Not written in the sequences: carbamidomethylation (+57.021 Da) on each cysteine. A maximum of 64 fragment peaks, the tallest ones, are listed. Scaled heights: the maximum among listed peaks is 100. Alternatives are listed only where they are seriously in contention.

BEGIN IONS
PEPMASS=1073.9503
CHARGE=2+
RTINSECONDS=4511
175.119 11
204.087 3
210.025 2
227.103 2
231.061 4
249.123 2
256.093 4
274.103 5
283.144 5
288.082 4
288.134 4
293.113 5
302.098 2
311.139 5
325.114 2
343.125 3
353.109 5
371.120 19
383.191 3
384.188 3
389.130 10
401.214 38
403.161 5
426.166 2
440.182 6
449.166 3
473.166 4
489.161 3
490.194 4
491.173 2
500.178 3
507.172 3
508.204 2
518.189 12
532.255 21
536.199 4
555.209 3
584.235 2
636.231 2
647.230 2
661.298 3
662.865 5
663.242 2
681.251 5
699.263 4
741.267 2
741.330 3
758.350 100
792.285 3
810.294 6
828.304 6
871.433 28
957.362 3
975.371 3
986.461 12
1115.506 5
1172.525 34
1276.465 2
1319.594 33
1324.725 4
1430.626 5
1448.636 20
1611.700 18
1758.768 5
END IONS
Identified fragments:
ion	m/z
y6	758.350
y3	401.214
y10	1172.525
y11	1319.594
y7	871.433
y4	532.255
y12	1448.636
b4-H2O	371.120
y13	1611.700
y8	986.461
b5-H2O	518.189
y1	175.119
b4	389.130
b7-H2O	810.294
internal FYE	440.182
b7	828.304
b6-H2O	681.251
internal FY	311.139
y9	1115.506
internal FY-CO	283.144
y12-H2O	1430.626
y14	1758.768
internal DGT	274.103
internal YE	293.113
internal DGT-H2O	256.093
b2	231.061
b5	536.199
b6	699.263
b3	288.082
y3-NH3	384.188
internal FGED	449.166
y5	661.298
b8	975.371
b8-H2O	957.362
y6-NH3	741.330
b11	1276.465
internal PEMPE	584.235
internal GED	302.098
internal PE	227.103
internal TF	249.123
a5	508.204
Proposed peptides:
1. DDGTFYEFGEDIPEMPER, 0.99
Modifications: none
Elemental formula: C94H131N21O35S
Error: +1.1 ppm
Share of listed intensity explained: 87%
Cleavages seen: 15 of 17
From protein: Asparagine--tRNA ligase, cytoplasmic (PLOB_00018740, A0ABN8NH93)
Species: Porites lobata
Neutral mass: 2145.886 Da
Stretches of unproven order: P16-E17

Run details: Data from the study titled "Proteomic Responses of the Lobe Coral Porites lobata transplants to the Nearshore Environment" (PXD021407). The analysed material came from Porites lobata. Reciprocal transplant experiment with lobe coral colonies from a polluted nearshore site and a less polluted offshore site, testing whether the populations are locally adapted. Fragments of three colonies per population were back- or cross-transplanted for 30 days (4 origin-by-site treatments) and the coral host proteome was compared. Experimental condition: material: coral fragment; extract: host S9 post-mitochondrial protein fraction, tryptic digest. The enzyme used for digestion was trypsin. Acquired on Q Exactive with HCD.